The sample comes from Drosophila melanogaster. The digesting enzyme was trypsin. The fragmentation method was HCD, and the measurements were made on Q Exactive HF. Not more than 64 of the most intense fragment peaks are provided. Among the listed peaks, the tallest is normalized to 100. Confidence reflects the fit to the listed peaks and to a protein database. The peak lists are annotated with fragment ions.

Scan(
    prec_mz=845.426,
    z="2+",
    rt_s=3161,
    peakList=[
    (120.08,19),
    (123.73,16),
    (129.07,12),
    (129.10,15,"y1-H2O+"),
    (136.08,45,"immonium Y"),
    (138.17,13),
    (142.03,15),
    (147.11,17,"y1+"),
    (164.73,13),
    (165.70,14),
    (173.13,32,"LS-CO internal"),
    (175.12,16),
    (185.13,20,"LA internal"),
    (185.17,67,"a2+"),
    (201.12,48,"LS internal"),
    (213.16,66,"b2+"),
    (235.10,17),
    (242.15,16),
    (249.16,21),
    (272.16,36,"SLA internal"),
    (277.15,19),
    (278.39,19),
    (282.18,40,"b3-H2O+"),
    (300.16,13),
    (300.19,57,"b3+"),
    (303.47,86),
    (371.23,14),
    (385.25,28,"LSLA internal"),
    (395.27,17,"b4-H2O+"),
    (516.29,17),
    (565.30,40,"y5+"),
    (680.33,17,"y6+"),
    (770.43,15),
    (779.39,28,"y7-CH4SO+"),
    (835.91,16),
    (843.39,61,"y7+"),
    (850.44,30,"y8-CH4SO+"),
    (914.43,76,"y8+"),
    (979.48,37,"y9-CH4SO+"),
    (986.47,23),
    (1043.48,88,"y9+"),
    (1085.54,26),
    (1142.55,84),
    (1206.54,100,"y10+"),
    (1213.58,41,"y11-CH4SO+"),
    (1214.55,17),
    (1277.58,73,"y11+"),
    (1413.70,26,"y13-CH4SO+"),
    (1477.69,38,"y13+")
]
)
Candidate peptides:
  VLSLAYEAYDSM[Oxidation]ALK (confident)
Mods: oxidation on M12
Chemical formula: C76H120N16O25S
Calculated mass: 1688.8331 Da
Bonds covered: 10 of 14
Protein: Molybdopterin synthase catalytic subunit (Mocs2B, Q9VBX2)
Residues: 44-58
Species: Drosophila melanogaster
Order not shown by the fragments: V1-L2, S11-L14